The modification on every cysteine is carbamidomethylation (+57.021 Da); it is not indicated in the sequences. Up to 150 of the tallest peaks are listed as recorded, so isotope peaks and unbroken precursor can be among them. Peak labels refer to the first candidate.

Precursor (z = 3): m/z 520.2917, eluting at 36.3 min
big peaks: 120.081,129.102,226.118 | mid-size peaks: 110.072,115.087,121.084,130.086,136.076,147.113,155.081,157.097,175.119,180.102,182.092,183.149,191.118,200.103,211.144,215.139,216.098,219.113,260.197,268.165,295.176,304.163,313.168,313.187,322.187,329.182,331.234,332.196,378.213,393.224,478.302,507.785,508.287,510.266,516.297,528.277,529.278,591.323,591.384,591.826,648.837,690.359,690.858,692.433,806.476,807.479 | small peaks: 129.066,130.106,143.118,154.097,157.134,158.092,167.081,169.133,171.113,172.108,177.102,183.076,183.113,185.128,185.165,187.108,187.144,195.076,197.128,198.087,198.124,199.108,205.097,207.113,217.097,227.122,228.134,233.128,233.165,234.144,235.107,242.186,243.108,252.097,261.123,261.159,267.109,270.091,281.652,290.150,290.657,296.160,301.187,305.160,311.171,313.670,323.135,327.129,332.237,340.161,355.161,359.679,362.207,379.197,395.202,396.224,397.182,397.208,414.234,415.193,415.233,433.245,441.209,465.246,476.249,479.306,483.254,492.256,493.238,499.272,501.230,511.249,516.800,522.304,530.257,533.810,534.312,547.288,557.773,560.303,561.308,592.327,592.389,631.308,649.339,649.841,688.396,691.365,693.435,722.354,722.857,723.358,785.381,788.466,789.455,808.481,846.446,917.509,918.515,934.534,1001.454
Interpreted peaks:
  147.113 y1 +K
  260.197 y2 +I
  331.234 y3 +A
  478.302 y4 +F
  591.384 y5 +L
  692.433 y6 +T
  806.476 y7 +N
  934.534 y8 +Q
  516.297 y9(2+) +P
  200.103 b2 +QA
  313.187 b3 +I
  414.234 b4 +T
  528.277 b5 +N
  129.102 y1-H2O
  130.086 y1-NH3
  242.186 y2-H2O
  788.466 y7-H2O
  789.455 y7-NH3
  917.509 y8-NH3
  507.785 y9-NH3(2+)
  182.092 b2-H2O
  183.076 b2-NH3
  295.176 b3-H2O
  296.160 b3-NH3
  396.224 b4-H2O
  397.208 b4-NH3
  510.266 b5-H2O
  511.249 b5-NH3
  172.108 a2
  311.171 internal ITN-H2O
  329.182 internal ITN
  332.196 internal LFA
  340.161 internal NPQ
  362.207 internal TLF
  433.245 internal TLFA
  441.209 internal TNPQ
  476.249 internal NTLF
  120.081 immonium F
  121.084 immonium F M+1
  130.106 y1-H2O M+1
  332.237 y3 M+1
  479.306 y4 M+1
  508.287 y9-NH3(2+) M+1
  516.800 y9(2+) M+1
  529.278 b5 M+1
  592.389 y5 M+1
  693.435 y6 M+1
  807.479 y7 M+1
  808.481 y7 M+2
  918.515 y8-NH3 M+1
Candidate: QAITNPQNTLFAIK (prob. 99%)
Formula: C70H115N19O21
Bond coverage: 12 of 13
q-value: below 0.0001
Protein: Chaperone protein DnaK (dnaK, B6EKA1)
Species: Aliivibrio salmonicida
Measured neutral mass: 1557.853 Da

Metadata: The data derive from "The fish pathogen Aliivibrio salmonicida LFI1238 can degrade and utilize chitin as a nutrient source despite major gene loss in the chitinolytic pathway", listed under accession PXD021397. Sample: Aliivibrio salmonicida LFI1238. Sample conditions: strain: LFI1238; medium: minimal medium with 1% beta-chitin as sole carbon source; time: mid-exponential phase. The protease here was trypsin. The mass spectrometer used was Q Exactive, with HCD as the fragmentation method.